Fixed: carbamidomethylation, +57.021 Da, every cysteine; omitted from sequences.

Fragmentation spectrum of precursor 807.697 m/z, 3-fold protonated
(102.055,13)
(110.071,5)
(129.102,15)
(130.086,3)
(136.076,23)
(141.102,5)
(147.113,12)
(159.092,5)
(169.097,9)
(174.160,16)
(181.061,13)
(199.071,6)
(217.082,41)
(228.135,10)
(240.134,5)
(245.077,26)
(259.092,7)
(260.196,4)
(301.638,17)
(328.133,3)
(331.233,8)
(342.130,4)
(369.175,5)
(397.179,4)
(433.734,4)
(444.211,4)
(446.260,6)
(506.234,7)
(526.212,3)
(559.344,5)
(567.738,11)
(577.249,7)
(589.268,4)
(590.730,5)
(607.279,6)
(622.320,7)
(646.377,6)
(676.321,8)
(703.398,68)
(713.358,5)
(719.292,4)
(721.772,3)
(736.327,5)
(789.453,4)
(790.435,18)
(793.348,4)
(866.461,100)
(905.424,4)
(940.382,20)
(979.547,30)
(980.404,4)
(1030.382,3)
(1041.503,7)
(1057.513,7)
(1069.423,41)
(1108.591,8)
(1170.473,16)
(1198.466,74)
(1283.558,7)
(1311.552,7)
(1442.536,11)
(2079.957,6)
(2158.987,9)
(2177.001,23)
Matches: {"DEPAAEHTEGM(ox)EEIYGSLDAIK": "very strong"}
Backbone bonds with an ion: 13 of 21; Measured neutral mass: 2420.069 Da
Peak annotations: y1 = 147.11, y2 = 260.20, y3 = 331.23, y4 = 446.26, y5 = 559.34, y6 = 646.38, y7 = 703.40, y8 = 866.46, y8^2 = 433.73, y9 = 979.55, y10 = 1108.59, y19 = 2079.96, y20 = 2177.00, b2 = 245.08, b3 = 342.13, b9 = 980.40, b13 = 1442.54, b13^2 = 721.77, y1-H2O = 129.10, y1-NH3 = 130.09, y20-H2O = 2158.99, a2 = 217.08, int PA-CO = 141.10, int PA = 169.10, int PAA = 240.13, int EE = 259.09, int EPAA = 369.18, int PAAEH = 506.23, int PAAEHT = 607.28, imm(E) = 102.06, imm(H) = 110.07, imm(Y) = 136.08

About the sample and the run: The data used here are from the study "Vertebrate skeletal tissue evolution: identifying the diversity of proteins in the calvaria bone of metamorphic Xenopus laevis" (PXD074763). Species sampled: Xenopus laevis. Proteins were cut into peptides with trypsin. MS instrument: Q Exactive HF-X. Processing: isotope clusters collapsed and converted to charge 1; other peaks left as measured.